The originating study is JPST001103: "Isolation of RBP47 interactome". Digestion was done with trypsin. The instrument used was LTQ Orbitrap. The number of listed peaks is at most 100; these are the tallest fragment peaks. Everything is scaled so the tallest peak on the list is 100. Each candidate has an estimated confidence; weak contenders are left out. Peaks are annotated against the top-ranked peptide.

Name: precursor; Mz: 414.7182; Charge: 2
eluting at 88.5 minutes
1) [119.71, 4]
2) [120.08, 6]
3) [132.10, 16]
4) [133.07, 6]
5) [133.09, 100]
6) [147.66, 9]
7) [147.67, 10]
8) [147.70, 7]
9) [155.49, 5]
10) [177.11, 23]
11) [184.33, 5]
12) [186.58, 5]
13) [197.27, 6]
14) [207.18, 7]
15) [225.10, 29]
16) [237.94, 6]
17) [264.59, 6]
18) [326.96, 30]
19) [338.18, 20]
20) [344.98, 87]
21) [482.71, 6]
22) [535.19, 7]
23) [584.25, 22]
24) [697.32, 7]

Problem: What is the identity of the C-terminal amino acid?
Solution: The residue is leucine or isoleucine (L/I).

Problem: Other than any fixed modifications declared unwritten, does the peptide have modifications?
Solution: Modifications to report: none.

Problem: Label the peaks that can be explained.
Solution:
132.10: y1 +L
225.10: b2 +SH
338.18: b3 +L
584.25: b5 +MD

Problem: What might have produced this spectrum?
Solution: SHLMDLL - fairly confident